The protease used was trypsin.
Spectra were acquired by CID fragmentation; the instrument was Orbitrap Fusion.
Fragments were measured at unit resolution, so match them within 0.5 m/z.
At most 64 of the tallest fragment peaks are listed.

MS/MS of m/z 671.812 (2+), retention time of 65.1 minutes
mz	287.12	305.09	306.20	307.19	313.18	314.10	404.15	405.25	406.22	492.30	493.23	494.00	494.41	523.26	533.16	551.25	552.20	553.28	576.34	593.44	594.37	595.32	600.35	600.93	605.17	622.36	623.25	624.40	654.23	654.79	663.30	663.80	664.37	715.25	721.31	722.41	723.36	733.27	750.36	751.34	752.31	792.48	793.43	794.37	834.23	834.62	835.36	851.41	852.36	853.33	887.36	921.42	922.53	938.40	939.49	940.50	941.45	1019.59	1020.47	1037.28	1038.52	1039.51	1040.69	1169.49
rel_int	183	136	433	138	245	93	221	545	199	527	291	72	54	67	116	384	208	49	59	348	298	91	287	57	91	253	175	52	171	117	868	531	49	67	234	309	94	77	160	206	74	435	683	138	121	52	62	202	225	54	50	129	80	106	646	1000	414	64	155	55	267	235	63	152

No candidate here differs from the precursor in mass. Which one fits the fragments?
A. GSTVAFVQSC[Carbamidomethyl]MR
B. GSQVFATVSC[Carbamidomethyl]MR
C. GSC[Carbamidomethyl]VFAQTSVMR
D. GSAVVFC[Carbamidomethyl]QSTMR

C; GSC[Carbamidomethyl]VFAQTSVMR. How many b and y ions does each candidate match? 3 for A, 3 for B, 16 for C and 5 for D.

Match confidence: 99%
Peak identities: y2+ (306.20); y3+ (405.25); y4+ (492.30); y5+ (593.44); y6+ (721.31); y7+ (792.48); y8+ (939.49); y9+ (1038.52); b3+ (305.09); b4+ (404.15); b5+ (551.25); b6+ (622.36); b7+ (750.36); b8+ (851.41); b9+ (938.40); y5-NH3+ (576.34); b3-H2O+ (287.12); b5-H2O+ (533.16); b7-NH3+ (733.27); b9-NH3+ (921.42); b10-H2O+ (1019.59); b10-NH3+ (1020.47); a5+ (523.26); precursor-H2O++ (663.30); precursor-NH3++ (663.80); y3+ 13C (406.22); b9-NH3+ 13C (922.53)